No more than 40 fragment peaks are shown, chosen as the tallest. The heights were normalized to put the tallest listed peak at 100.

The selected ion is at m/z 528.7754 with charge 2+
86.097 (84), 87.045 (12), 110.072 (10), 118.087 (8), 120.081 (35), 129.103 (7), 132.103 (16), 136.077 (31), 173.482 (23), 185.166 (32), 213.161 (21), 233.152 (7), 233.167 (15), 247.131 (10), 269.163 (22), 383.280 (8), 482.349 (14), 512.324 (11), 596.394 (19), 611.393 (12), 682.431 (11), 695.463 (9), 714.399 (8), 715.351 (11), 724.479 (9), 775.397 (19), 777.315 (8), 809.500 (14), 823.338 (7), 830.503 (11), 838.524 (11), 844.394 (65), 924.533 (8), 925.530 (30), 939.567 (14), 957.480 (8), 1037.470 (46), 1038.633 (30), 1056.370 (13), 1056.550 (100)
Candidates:
  VLEDMTVHL, 99%
PTMs: none
Formula: C46H77N11O15S
Error: +3.9 ppm
Share of listed intensity explained: 45%
Bonds covered: 5 of 8
Organism: Homo sapiens
Neutral mass: 1055.536 Da
Order taken from the database: D4-V7
Ion assignments:
- 86.097: immonium L/I
- 110.072: immonium H
- 132.103: y1
- 185.166: a2
- 213.161: b2
- 269.163: y2
- 715.351: y6
- 844.394: y7
- 957.480: y8
- 1056.550: precursor
Probably co-isolated: RLIVNVNDL (2+), giving y2 247.131, b3 383.280, b4 482.349, b5 596.394, b6 695.463, b8 924.533

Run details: Source organism: Homo sapiens. Sample details: run type: fraction series; strain: SK-N-MC expressing HLA-A*02:01; material: cells; health: Ewing sarcoma; treatment: untreated; extract: HLA class I peptides (bb7.2 immunoprecipitation); fraction: 4. No digest: the peptides were measured without adding a protease. Note that the instrument was Orbitrap Fusion.